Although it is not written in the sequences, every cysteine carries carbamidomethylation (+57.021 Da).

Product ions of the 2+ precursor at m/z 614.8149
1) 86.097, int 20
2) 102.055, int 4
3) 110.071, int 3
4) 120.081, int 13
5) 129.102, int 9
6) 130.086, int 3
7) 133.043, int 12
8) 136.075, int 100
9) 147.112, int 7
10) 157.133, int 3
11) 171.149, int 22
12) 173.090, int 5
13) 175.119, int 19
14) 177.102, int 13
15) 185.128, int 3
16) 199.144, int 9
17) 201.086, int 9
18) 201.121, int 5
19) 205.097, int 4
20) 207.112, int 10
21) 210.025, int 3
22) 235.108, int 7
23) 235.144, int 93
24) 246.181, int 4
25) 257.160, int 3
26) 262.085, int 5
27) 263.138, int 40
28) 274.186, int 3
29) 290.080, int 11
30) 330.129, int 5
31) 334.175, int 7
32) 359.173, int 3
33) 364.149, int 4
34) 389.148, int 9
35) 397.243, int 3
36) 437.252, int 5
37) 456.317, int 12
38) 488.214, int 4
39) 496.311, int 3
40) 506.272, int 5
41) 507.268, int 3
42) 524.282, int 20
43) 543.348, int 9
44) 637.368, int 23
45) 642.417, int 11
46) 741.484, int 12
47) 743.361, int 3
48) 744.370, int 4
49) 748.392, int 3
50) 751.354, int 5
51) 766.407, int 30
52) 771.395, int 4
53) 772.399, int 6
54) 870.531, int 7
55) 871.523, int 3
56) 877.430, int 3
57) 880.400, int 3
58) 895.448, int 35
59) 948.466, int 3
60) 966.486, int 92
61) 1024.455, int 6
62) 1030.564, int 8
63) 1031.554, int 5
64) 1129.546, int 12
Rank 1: VYAEELSYVR, probability 99%
Elemental formula: C56H85N13O18
Monoisotopic mass: 1227.6136 Da
Precursor error: +1.4 ppm
Bonds covered: 9 of 9
Measured neutral mass: 1227.615 Da
Residues the ladder does not order: none
Peak annotations:
- Imm-Y, 136.08
- a2, 235.14
- y8, 966.49
- b2, 263.14
- y7, 895.45
- y6, 766.41
- y5, 637.37
- y4, 524.28
- Imm-L/I, 86.10
- y1, 175.12
- y9, 1129.55
- internal YA-CO, 207.11
- internal AE, 201.09
- b3, 334.18
- internal YA, 235.11
- y4-H2O, 506.27
- y3, 437.25
- internal AE-CO, 173.09
- internal AEE, 330.13
- internal LS, 201.12
- internal YAE, 364.15
- Imm-E, 102.06
- y8-H2O, 948.47
- y2-NH3, 257.16
- y2, 274.19
- y6-H2O, 748.39
Looks chimeric with: VVCEVVSPLVK, charge 2, m/z 614.85; its peaks: y1 147.11, b2 199.14, y2 246.18, b3 359.17, y4 456.32, b4 488.21, y5 543.35, y6 642.42, y7 741.48, y8 870.53

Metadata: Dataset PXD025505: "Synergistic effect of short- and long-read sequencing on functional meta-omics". Recorded for this sample: organism: human gut metagenome; material: feces; clinical group: healthy; extract: protein fraction from sequential DNA/RNA/protein extraction, in-gel tryptic digest. Protease: trypsin. Acquired on Q Exactive HF.